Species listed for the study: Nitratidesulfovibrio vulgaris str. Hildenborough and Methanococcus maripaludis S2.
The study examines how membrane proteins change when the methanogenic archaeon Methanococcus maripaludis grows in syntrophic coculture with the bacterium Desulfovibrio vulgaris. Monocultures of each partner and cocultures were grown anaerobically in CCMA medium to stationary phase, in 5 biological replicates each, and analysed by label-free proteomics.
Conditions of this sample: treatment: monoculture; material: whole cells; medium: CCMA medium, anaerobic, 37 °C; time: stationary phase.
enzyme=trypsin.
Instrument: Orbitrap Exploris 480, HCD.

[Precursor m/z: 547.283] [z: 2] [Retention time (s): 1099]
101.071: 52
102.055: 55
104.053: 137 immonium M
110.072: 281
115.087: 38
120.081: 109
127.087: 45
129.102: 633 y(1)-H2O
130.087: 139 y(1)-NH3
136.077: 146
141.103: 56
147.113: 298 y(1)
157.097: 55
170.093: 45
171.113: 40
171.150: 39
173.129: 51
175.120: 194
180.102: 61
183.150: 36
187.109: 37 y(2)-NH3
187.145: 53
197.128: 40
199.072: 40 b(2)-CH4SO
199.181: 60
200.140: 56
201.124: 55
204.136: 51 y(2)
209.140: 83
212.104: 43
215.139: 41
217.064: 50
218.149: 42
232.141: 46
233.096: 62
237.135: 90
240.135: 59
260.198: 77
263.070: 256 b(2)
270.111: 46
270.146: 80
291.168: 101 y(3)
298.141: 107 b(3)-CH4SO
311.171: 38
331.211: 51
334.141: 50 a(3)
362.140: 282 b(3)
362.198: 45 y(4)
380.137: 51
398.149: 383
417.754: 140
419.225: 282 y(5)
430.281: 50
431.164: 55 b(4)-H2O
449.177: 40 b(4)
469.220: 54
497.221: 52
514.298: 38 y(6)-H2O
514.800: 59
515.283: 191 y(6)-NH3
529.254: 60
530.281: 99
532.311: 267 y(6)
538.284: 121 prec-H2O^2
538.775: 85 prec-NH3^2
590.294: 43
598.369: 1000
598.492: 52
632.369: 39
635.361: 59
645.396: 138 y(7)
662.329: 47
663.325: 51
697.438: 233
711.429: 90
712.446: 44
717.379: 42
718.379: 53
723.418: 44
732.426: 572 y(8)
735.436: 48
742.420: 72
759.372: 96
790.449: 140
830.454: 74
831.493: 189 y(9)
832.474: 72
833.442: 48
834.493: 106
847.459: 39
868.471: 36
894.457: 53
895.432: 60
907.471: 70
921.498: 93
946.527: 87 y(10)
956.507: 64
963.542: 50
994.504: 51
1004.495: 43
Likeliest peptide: M(ox)DVSIIGASGK 0.99
Modifications: oxidation on M1
Formula: C45H80N12O17S
Bonds covered: 10 of 10
Species: Methanococcus maripaludis
Order not fixed by the main ion series: none